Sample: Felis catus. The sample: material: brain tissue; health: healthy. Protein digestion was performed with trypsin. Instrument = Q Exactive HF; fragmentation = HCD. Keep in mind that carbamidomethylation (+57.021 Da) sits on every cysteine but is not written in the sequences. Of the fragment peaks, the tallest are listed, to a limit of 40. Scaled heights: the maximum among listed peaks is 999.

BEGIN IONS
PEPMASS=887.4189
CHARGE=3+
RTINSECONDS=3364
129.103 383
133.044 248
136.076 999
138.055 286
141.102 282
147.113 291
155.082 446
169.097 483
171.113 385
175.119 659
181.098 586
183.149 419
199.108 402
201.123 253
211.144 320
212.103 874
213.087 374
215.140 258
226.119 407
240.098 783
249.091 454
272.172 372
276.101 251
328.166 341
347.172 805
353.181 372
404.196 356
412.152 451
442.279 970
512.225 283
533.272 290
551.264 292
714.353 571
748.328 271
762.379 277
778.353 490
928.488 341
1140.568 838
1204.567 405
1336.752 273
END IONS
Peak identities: 175.12 y1 +R, 272.17 y2 +P, 778.35 y7, 1204.57 y11, 240.10 b2 +(pyro)-QQ, 353.18 b3 +L, 714.35 y7-CH4SO, 928.49 y9-CH4SO, 1140.57 y11-CH4SO, 533.27 b5-H2O, 212.10 a2
Rank 1: (pyro)-QQLPTFLQQM(ox)QNPDTLSAM(ox)SNPR (prob. 90%)
Elemental formula: C112H178N32O39S2
Cleavages seen: 6 of 22
Precursor neutral mass: 2659.235 Da
Stretches of unproven order: Q1-Q2, P4-N12, P13-L16, S17-N21